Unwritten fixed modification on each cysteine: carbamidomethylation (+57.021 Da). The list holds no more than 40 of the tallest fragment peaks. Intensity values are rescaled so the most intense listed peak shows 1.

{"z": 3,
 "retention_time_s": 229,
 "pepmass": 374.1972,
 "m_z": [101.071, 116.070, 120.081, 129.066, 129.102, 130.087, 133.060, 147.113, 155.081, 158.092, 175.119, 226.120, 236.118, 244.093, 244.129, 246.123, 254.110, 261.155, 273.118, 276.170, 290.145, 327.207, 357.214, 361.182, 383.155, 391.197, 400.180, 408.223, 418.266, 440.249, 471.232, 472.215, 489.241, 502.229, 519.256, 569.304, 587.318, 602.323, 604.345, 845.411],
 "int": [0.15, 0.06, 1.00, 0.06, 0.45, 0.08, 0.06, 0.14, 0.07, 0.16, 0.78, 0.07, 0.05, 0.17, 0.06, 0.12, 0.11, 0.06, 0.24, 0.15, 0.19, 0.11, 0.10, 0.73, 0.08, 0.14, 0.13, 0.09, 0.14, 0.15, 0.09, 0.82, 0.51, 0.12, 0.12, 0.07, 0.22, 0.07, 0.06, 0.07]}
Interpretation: FKDQLQADR 98%
Mods: none; Elemental formula: C48H77N15O16; Share of listed intensity explained: 70%; Backbone bonds with an ion: 7 of 8; Order not shown by the fragments: F1-K2
Marked peaks:
Q immonium 101.07
F immonium 120.08
y1-NH3 158.09
y1 175.12
y4-H2O 2+ 236.12
int(DQ) 244.09
int(KD) 244.13
y2-NH3 273.12
b2 276.17
y2 290.15
y3 361.18
b3 391.20
y4-H2O 471.23
y4-NH3 472.22
y4 489.24
b4-NH3 502.23
b4 519.26
y5 602.32
y7 845.41

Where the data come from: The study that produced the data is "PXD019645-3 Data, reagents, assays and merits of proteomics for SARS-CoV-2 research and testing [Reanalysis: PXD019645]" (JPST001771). Recorded for this sample: material: cells. Protein digestion was performed with trypsin. Run on Orbitrap Fusion Lumos.